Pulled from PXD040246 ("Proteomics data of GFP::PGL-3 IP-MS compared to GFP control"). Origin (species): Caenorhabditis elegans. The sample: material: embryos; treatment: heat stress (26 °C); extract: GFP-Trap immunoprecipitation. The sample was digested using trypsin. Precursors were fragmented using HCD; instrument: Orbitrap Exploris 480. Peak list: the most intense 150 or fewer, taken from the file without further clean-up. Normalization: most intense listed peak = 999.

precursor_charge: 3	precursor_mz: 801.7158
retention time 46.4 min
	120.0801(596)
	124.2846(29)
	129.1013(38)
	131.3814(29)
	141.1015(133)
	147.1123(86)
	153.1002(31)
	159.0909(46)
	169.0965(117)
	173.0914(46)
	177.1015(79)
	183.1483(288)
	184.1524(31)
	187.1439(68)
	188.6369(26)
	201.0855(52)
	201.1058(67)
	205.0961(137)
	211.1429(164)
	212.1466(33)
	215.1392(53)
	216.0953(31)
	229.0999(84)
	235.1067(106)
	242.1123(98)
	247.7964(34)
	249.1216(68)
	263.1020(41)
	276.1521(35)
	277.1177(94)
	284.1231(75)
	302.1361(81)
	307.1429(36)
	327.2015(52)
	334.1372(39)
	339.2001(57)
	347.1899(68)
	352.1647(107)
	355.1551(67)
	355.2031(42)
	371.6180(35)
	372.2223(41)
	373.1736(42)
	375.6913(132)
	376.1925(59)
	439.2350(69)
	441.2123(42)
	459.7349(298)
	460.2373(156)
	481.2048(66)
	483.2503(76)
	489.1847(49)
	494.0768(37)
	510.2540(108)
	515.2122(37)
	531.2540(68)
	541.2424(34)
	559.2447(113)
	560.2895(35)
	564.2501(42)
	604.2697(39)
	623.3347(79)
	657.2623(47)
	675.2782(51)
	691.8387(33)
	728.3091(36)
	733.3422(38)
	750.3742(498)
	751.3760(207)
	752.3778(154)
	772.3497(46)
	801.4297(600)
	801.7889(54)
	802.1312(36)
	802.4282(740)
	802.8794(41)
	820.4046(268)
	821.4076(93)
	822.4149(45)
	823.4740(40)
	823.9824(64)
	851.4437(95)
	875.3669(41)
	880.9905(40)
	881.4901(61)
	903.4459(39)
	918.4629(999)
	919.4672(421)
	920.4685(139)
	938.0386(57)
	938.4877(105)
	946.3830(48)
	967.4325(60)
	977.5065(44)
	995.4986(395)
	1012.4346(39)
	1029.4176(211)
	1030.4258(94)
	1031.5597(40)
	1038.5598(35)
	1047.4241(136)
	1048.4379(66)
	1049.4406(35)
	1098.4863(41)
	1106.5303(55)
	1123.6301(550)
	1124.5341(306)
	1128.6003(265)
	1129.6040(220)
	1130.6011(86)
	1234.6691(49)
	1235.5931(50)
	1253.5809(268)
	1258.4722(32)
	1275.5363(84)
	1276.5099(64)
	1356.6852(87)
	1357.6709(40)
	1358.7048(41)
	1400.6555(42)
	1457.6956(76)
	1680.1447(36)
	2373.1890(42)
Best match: AETAWGSGDATPMPLPAPTNQYK - 99%
Modified residues: none
Theoretical neutral mass: 2402.1213 Da
Error: +1.8 ppm
Share of listed intensity explained: 38%
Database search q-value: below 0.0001
From protein: Guanyl-specific ribonuclease pgl-1 (pgl-1, Q9TZQ3)
Assignments:
129.1013: y1-H2O
147.1123: y1
159.0909: immonium W
173.0914: a2
201.0855: b2
284.1231: b3-H2O
302.1361: b3
355.1551: b4-H2O
373.1736: b4
375.6913: y6^2
376.1925: y6^2 isotope
439.2350: int PMPL
459.7349: y8^2
460.2373: y8^2 isotope
531.2540: a5
541.2424: b5-H2O
559.2447: b5
604.2697: int PTNQY
733.3422: y6-NH3
750.3742: y6
751.3760: y6 isotope
752.3778: y6 2nd isotope
875.3669: b9
918.4629: y8
919.4672: y8 isotope
920.4685: y8 2nd isotope
946.3830: b10
1029.4176: b11-H2O
1030.4258: b11-H2O isotope
1031.5597: y9
1047.4241: b11
1128.6003: y10
1129.6040: y10 isotope
1130.6011: y10 2nd isotope
1275.5363: b13
1356.6852: y12